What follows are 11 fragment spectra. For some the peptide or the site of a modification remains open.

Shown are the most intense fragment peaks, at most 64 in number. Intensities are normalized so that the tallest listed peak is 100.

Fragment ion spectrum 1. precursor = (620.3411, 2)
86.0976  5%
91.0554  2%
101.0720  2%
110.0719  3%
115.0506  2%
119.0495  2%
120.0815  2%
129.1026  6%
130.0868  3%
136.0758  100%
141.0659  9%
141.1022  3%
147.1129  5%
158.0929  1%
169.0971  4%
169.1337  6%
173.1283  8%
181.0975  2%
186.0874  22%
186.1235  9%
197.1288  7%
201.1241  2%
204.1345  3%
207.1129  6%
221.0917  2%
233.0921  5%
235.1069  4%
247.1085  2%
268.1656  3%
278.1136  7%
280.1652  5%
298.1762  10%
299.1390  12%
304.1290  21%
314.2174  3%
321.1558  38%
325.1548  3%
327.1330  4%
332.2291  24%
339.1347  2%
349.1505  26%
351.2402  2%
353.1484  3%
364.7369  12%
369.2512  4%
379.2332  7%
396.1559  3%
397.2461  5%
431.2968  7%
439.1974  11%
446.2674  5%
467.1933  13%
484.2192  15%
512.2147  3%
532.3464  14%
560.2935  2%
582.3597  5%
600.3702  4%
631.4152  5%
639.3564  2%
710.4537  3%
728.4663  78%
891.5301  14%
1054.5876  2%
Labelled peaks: y1 (147.1129), y2 (332.2291), y3 (431.2968), y4 (532.3464), y5 (631.4152), y6 (728.4663), y6^2 (364.7369), y7 (891.5301), y7^2 (446.2674), y8 (1054.5876), b2 (115.0506), b3 (186.0874), b4 (349.1505), b5 (512.2147), y1-H2O (129.1026), y1-NH3 (130.0868), y2-H2O (314.2174), y6-H2O (710.4537), a3 (158.0929), a4 (321.1558), a5 (484.2192), int(PV-CO) (169.1337), int(VT-CO) (173.1283), int(PV) (197.1288), int(VT) (201.1241), int(AY-CO) (207.1129), int(AY) (235.1069), int(PVT-H2O) (280.1652), int(PVT) (298.1762), int(YY-CO) (299.1390), int(YY) (327.1330), int(PVTV) (397.2461), int(PVTVK[Carbamidomethyl]) (582.3597), Imm-Y (136.0758)
Candidate sequences:
* GGAYYPVTVK[Carbamidomethyl]K [75%]
* something else [25%]

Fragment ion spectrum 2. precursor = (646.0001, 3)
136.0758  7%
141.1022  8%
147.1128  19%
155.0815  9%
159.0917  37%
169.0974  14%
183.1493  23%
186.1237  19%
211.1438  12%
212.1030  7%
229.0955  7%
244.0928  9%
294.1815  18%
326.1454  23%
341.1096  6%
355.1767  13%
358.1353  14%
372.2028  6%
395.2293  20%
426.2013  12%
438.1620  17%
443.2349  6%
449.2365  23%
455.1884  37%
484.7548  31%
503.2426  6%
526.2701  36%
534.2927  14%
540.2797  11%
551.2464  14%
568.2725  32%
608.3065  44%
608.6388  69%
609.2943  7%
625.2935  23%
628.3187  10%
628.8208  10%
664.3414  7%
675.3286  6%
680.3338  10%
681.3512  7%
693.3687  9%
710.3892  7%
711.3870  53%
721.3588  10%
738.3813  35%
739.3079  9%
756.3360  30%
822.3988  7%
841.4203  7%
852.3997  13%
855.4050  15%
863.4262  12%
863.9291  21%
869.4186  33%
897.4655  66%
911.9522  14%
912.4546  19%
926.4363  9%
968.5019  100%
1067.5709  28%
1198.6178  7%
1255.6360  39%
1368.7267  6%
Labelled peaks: y1 (147.1128), y2 (294.1815), y3 (395.2293), y4 (526.2701), y5 (711.3870), y6 (897.4655), y6^2 (449.2365), y7^2 (484.7548), y8 (1067.5709), y8^2 (534.2927), y9 (1198.6178), y10 (1255.6360), y10^2 (628.3187), y11 (1368.7267), y15^2 (863.4262), y16^2 (911.9522), y16^3 (608.3065), b2 (211.1438), b6 (568.2725), b7 (681.3512), b8 (738.3813), b9 (869.4186), y5-H2O (693.3687), b6-NH3 (551.2464), b8-NH3 (721.3588), b9-NH3 (852.3997), a2 (183.1493), a6 (540.2797), a9 (841.4203), precursor^2 (968.5019), int(PG) (155.0815), int(PGG) (212.1030), int(GGN) (229.0955), int(NE) (244.0928), int(PGGN) (326.1454), int(GGNE) (358.1353), int(WK[Carbamidomethyl]) (372.2028), int(PGGNE) (455.1884), int(WK[Carbamidomethyl]M) (503.2426), Imm-W (159.0917), y16^3 13C (608.6388), y10^2 13C (628.8208), y15^2 13C (863.9291), y16^2 13C (912.4546)
Candidate sequences:
* LPGGNEIGMVAWK[Carbamidomethyl]MTFK [75%]
* something else [25%]

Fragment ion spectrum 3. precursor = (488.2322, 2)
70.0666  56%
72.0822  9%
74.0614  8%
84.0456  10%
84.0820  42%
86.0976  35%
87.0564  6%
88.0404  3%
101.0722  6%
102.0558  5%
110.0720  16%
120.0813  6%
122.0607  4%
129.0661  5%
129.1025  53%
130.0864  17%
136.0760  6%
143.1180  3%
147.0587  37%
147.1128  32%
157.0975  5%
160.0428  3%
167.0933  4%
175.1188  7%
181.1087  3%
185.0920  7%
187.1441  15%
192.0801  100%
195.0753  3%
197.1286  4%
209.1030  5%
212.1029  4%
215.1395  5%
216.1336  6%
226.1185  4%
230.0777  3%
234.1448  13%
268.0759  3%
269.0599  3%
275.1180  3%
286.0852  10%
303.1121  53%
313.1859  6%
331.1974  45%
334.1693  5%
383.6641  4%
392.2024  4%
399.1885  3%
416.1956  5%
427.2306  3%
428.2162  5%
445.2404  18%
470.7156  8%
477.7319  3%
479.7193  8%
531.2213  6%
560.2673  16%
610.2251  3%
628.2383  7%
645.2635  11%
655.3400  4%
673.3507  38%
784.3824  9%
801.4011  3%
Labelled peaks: y1 (147.1128), y2 (234.1448), y3 (331.1974), y4 (445.2404), y5 (560.2673), y6 (673.3507), b2 (303.1121), b3 (416.1956), b4 (531.2213), b5 (645.2635), y1-H2O (129.1025), y1-NH3 (130.0864), y2-H2O (216.1336), y3-H2O (313.1859), y4-H2O (427.2306), y4-NH3 (428.2162), y6-H2O (655.3400), y7-NH3 (784.3824), y7-H2O^2 (392.2024), b2-NH3 (286.0852), b5-NH3 (628.2383), a1 (147.0587), a2 (275.1180), precursor-NH3^2 (479.7193), int(PS-CO) (157.0975), int(PS) (185.0920), int(NP) (212.1029), int(DN) (230.0777), Imm-P (70.0666), Imm-Q-NH3 (84.0456), Imm-K-NH3 (84.0820), Imm-L/I (86.0976), Imm-N (87.0564), Imm-D (88.0404), Imm-Q (101.0722)
Candidate sequences:
* [Carbamyl]-MQLDNPSK [85%]
* something else [15%]
Elemental formula: C39H66N12O15S | Theoretical neutral mass: 974.4491 Da | Share of listed intensity explained: 70% | Protein match: Acetyl-CoA carboxylase 1 (ACACA, Q13085) | Organism: Homo sapiens

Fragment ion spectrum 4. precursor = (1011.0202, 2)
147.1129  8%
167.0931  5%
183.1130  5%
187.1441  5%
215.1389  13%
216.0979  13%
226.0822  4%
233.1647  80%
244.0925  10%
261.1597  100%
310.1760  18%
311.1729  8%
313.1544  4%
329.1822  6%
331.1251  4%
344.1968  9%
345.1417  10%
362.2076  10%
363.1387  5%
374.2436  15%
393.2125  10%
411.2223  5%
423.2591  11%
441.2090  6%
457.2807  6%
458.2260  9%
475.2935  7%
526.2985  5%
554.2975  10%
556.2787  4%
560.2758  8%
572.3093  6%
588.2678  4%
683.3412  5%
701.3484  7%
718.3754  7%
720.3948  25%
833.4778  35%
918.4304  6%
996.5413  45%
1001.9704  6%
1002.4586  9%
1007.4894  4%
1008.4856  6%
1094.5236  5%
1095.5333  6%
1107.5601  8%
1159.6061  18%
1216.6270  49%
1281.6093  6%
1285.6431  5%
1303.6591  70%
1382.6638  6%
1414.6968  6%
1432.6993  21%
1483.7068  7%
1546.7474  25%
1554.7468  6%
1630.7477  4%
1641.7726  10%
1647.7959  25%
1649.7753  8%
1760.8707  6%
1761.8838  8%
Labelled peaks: y1 (147.1129), y2 (310.1760), y3 (423.2591), y6 (720.3948), y7 (833.4778), y8 (996.5413), y9 (1159.6061), y10 (1216.6270), y11 (1303.6591), y12 (1432.6993), y13 (1546.7474), y14 (1647.7959), y15 (1760.8707), b2 (261.1597), b3 (374.2436), b4 (475.2935), b6 (718.3754), y11-H2O (1285.6431), y12-H2O (1414.6968), y14-NH3 (1630.7477), b4-H2O (457.2807), b5-NH3 (572.3093), b6-NH3 (701.3484), b9-H2O (1007.4894), a2 (233.1647), int(LT-CO) (187.1441), int(LT) (215.1389), int(TN) (216.0979), int(NE-H2O) (226.0822), int(NE) (244.0925), int(LTN-H2O) (311.1729), int(LTN) (329.1822), int(NES) (331.1251), int(FLT-H2O) (344.1968), int(TNE) (345.1417), int(FLT) (362.2076), int(LD[Dehydrated]IS) (411.2223), int(LTNE) (458.2260), y15 13C (1761.8838)
Candidate sequences:
* LFLTNESGYYLD[Dehydrated]ISLYK [70%]
* LFLTNESGYYLDIS[Dehydrated]LYK [10%]
* LFITNESGYYLDIS[Dehydrated]LYK [10%]

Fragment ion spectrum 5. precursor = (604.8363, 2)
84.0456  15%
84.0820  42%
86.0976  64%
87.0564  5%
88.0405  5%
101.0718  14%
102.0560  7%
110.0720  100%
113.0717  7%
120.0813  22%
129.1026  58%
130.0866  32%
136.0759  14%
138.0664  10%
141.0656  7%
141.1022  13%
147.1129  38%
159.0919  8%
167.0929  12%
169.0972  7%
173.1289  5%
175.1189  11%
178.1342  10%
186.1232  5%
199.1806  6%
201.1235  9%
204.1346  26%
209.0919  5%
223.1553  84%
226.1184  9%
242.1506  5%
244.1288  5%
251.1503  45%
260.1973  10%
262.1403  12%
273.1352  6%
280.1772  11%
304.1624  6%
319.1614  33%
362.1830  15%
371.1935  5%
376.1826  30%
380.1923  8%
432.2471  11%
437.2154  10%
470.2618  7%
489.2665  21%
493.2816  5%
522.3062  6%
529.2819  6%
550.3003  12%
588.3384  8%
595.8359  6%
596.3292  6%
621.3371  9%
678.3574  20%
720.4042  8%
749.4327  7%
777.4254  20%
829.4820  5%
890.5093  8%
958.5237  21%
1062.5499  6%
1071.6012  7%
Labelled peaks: y1 (147.1129), y2 (319.1614), y3 (376.1826), y4 (489.2665), y5 (588.3384), y7 (829.4820), y8 (958.5237), y9 (1071.6012), b2 (251.1503), b3 (380.1923), b4 (493.2816), b5 (621.3371), b6 (720.4042), b8 (890.5093), b9 (1062.5499), y1-H2O (129.1026), y1-NH3 (130.0866), b3-H2O (362.1830), a2 (223.1553), precursor-H2O^2 (595.8359), precursor-NH3^2 (596.3292), int(IQ) (242.1506), int(EIQ) (371.1935), int(EIQV) (470.2618), Imm-E-H2O (84.0456), Imm-K-NH3 (84.0820), Imm-L/I (86.0976), Imm-Q (101.0718), Imm-E (102.0560), Imm-H (110.0720)
Candidate sequences:
* HIEIQVLGD[Carbamidomethyl]K [65%]
* something else [35%]

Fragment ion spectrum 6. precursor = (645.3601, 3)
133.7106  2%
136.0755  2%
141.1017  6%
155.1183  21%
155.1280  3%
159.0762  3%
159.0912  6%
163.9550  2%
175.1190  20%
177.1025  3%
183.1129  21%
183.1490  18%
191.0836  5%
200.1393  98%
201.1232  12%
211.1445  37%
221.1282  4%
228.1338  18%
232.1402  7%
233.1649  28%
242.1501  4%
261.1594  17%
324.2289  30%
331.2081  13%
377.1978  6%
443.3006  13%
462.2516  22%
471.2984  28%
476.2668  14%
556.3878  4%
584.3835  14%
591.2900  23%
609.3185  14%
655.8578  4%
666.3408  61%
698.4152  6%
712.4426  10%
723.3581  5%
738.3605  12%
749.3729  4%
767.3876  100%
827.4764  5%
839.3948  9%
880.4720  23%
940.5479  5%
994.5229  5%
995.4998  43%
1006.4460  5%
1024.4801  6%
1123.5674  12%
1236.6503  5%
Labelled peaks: y1 (175.1190), y2 (232.1402), y3 (331.2081), y4 (462.2516), y5 (609.3185), y6 (666.3408), y7 (767.3876), y8 (880.4720), y9 (995.4998), y10 (1123.5674), y11 (1236.6503), b2 (228.1338), b6 (698.4152), y7-H2O (749.3729), a2 (200.1393), int(TG) (159.0762), int(IP-CO) (183.1490), int(IP) (211.1445), int(LF-CO) (233.1649), int(LQ) (242.1501), int(LF) (261.1594), int(IPL) (324.2289), int(PLLF) (471.2984), int(PLLFL) (584.3835), int(PLLFLQ) (712.4426)
Candidate sequences:
* NIPLLFLQN[Deamidated]ITGFMVGR [80%]
* NIPLLFLQ[Deamidated]NITGFMVGR [20%]
Positional isomers that this scan does not fully resolve.
Protein match: Methylcrotonoyl-CoA carboxylase beta chain, mitochondrial (MCCC2, Q9HCC0) | Organism: Homo sapiens

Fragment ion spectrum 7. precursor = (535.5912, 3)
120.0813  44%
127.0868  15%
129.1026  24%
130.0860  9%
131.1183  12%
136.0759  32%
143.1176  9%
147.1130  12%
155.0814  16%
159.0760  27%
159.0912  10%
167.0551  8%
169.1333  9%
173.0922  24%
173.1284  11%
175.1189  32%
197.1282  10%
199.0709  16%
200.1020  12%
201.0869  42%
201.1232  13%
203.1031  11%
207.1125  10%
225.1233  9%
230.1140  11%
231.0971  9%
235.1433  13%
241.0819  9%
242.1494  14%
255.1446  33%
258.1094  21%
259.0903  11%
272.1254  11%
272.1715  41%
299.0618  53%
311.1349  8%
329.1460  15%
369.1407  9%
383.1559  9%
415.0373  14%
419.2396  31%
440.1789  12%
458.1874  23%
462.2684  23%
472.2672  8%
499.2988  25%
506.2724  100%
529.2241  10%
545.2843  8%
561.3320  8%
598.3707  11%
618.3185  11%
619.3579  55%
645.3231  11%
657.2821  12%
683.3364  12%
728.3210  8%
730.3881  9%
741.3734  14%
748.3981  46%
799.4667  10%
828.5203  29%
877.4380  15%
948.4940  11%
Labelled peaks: y1 (175.1189), y2 (272.1715), y3 (419.2396), y4 (506.2724), y5 (619.3579), y6 (748.3981), y7 (877.4380), b2 (258.1094), b3 (329.1460), b4 (458.1874), b5 (529.2241), b6 (657.2821), b7 (728.3210), y2-NH3 (255.1446), y6-H2O (730.3881), b3-H2O (311.1349), b4-H2O (440.1789), a2 (230.1140), int(AE-CO) (173.0922), int(LS-CO) (173.1284), int(AQ) (200.1020), int(AE) (201.0869), int(LS) (201.1232), int(EE-CO) (231.0971), int(EE-H2O) (241.0819), int(EE) (259.0903), int(AEA) (272.1254), Imm-F (120.0813)
Candidate sequences:
* AE[Carbamidomethyl]AEAQAEELSFPR [35%]
* [Carbamidomethyl]-AEAEAQAEELSFPR [30%]
* AEAE[Carbamidomethyl]AQAEELSFPR [5%]
* something else [30%]
Positional isomers that this scan does not fully resolve.

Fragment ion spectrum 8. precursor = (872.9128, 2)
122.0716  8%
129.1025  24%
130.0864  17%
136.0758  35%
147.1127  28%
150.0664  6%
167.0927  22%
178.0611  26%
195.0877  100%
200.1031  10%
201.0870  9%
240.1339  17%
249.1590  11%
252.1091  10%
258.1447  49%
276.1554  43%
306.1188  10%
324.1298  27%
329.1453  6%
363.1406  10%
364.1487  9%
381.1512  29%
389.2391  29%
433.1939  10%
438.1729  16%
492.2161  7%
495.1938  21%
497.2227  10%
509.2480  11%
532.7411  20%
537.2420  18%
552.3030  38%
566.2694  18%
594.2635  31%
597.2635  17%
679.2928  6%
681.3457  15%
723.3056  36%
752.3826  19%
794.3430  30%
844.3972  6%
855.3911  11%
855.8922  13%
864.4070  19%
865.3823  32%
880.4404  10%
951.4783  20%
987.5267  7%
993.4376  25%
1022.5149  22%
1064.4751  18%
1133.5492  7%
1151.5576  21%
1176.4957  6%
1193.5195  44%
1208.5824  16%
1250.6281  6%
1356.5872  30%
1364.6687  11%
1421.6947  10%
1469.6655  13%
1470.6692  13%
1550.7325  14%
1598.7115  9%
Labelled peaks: y1 (147.1127), y2 (276.1554), y3 (389.2391), y4 (552.3030), y5 (681.3457), y6 (752.3826), y7 (880.4404), y8 (951.4783), y9 (1022.5149), y10 (1151.5576), y11 (1250.6281), y12 (1364.6687), y13 (1550.7325), y14^2 (844.3972), b2 (195.0877), b3 (381.1512), b4 (495.1938), b5 (594.2635), b6 (723.3056), b7 (794.3430), b8 (865.3823), b8^2 (433.1939), b9 (993.4376), b9^2 (497.2227), b10 (1064.4751), b10^2 (532.7411), b11 (1193.5195), b11^2 (597.2635), b12 (1356.5872), b13 (1469.6655), b14 (1598.7115), y1-H2O (129.1025), y1-NH3 (130.0864), y2-H2O (258.1447), y10-H2O (1133.5492), b3-H2O (363.1406), b11-NH3 (1176.4957), a2 (167.0927), a5 (566.2694), int(AQ) (200.1031), int(EA) (201.0870), int(HE[Carbamidomethyl]-H2O) (306.1188), int(HE[Carbamidomethyl]) (324.1298), int(QAE) (329.1453), int(AEY) (364.1487), int(HE[Carbamidomethyl]N) (438.1729), int(HE[Carbamidomethyl]NV) (537.2420), Imm-Y (136.0758), b13 13C (1470.6692)
Candidate sequences:
* GHE[Carbamidomethyl]NVEAAQAEYIEK [75%]
* something else [25%]

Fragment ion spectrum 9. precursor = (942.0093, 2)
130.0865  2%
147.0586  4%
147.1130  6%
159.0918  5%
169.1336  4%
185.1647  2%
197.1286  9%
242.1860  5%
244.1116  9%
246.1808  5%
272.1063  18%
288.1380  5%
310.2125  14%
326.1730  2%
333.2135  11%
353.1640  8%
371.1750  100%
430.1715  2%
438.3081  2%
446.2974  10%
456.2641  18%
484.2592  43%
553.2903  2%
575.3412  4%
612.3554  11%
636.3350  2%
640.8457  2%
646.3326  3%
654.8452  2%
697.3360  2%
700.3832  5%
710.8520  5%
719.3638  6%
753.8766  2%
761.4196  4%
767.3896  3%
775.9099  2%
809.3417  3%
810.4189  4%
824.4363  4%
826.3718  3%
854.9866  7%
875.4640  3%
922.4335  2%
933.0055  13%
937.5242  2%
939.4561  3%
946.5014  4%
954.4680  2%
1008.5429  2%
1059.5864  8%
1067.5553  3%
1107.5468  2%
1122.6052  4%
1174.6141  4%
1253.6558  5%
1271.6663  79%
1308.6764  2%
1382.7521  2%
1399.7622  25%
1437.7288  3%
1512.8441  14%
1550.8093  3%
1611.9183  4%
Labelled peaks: y1 (147.1130), y2 (246.1808), y3 (333.2135), y4 (446.2974), y5 (575.3412), y6 (761.4196), y7 (875.4640), y8 (946.5014), y9 (1059.5864), y10 (1174.6141), y11 (1271.6663), y11^2 (636.3350), y12 (1399.7622), y12^2 (700.3832), y13 (1512.8441), y14 (1611.9183), y15^2 (854.9866), b2 (272.1063), b3 (371.1750), b4 (484.2592), b5 (612.3554), b7 (824.4363), b8 (937.5242), b10 (1122.6052), b11 (1308.6764), b11^2 (654.8452), b12 (1437.7288), b12^2 (719.3638), b13 (1550.8093), b13^2 (775.9099), y1-NH3 (130.0865), y11-H2O (1253.6558), b3-H2O (353.1640), b10-NH3^2 (553.2903), b11-NH3^2 (646.3326), b12-NH3^2 (710.8520), b13-NH3^2 (767.3896), b14-H2O^2 (810.4189), a1 (147.0586), a2 (244.1116), a4 (456.2641), precursor-H2O^2 (933.0055), int(PV-CO) (169.1336), int(PV) (197.1286), int(IK) (242.1860), int(PVI) (310.2125), int(PDI) (326.1730), int(NWE) (430.1715), int(PVIK) (438.3081), int(PDIANW) (697.3360), Imm-W (159.0918)
Candidate sequences:
* [Carbamyl]-MPVIKPDIANWELSVK [70%]
* something else [30%]

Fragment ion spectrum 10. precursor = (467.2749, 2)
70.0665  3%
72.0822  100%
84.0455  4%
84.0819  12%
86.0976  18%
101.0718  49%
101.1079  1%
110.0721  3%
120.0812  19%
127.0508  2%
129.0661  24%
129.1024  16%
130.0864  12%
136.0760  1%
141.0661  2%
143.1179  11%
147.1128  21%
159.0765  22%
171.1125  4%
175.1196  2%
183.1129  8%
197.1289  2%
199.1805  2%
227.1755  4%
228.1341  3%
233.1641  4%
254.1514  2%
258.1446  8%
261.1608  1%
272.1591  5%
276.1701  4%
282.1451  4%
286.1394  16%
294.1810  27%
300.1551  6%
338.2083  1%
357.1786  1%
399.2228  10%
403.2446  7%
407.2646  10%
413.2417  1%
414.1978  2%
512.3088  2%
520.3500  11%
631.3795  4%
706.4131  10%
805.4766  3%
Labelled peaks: y1 (147.1128), y2 (294.1810), y3 (407.2646), y4 (520.3500), y5 (706.4131), y6 (805.4766), y6^2 (403.2446), b2 (129.0661), b3 (228.1341), b4 (414.1978), y1-H2O (129.1024), y1-NH3 (130.0864), y2-H2O (276.1701), a2 (101.0718), int(AV-CO) (143.1179), int(AV) (171.1125), int(II-CO) (199.1805), int(II) (227.1755), int(IF-CO) (233.1641), int(VE[Carbamidomethyl]-CO) (258.1446), int(IF) (261.1608), int(E[Carbamidomethyl]I-CO) (272.1591), int(E[Carbamidomethyl]I-H2O) (282.1451), int(VE[Carbamidomethyl]) (286.1394), int(E[Carbamidomethyl]I) (300.1551), int(AVE[Carbamidomethyl]) (357.1786), int(VE[Carbamidomethyl]I) (399.2228), int(E[Carbamidomethyl]II) (413.2417), int(VE[Carbamidomethyl]II) (512.3088), Imm-V (72.0822), Imm-K-NH3 (84.0819), Imm-L/I (86.0976), Imm-K (101.1079), Imm-F (120.0812)
Candidate sequences:
* GAVE[Carbamidomethyl]IIFK [90%]
Elemental formula: C44H72N10O12 | Theoretical neutral mass: 932.5331 Da | Share of listed intensity explained: 89% | Protein match: Propionyl-CoA carboxylase beta chain, mitochondrial (PCCB, P05166) | Organism: Homo sapiens

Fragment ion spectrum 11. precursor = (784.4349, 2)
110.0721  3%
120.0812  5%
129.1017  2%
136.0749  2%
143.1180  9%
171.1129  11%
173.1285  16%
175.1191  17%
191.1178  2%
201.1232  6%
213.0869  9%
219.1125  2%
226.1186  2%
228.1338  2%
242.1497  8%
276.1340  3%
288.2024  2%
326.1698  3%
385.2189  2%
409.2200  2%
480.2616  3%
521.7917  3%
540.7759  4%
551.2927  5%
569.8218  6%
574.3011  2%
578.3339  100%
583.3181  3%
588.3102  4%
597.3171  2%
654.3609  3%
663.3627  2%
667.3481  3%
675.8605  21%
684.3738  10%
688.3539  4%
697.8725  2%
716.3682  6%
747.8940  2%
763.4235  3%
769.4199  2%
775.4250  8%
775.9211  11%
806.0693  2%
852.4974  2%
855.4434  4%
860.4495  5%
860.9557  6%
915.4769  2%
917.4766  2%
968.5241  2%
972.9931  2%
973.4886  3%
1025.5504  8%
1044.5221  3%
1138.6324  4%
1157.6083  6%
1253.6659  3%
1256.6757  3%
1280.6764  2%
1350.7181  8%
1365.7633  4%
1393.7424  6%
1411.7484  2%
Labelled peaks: y1 (175.1191), y2 (288.2024), y4 (588.3102), y5 (716.3682), y8^2 (521.7917), y9^2 (578.3339), y11^2 (684.3738), b2 (201.1232), b8 (852.4974), b12 (1393.7424), y3-NH3 (385.2189), y6-NH3 (855.4434), y7-NH3 (968.5241), y8-NH3 (1025.5504), y9-NH3 (1138.6324), y9-NH3^2 (569.8218), y10-NH3 (1253.6659), y11-NH3 (1350.7181), y11-NH3^2 (675.8605), a2 (173.1285), precursor-H2O^2 (775.4250), precursor-NH3^2 (775.9211), int(LG-CO) (143.1180), int(LG) (171.1129), int(PD) (213.0869), int(NI) (228.1338), int(LPD) (326.1698)
Candidate sequences:
* SLPDLGLRQE[Carbamidomethyl]NIR [75%]
* something else [25%]

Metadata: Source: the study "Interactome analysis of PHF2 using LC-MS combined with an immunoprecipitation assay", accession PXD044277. The sample was sourced from Homo sapiens. The sample: strain: HepG2; material: cells; genotype: overexpression of Flag/SBP-tagged PHF2; extract: streptavidin affinity pull-down; treatment: bait: Flag/SBP-PHF2. For digestion, trypsin was used. Instrument used: Q Exactive. Fragmentation used: HCD.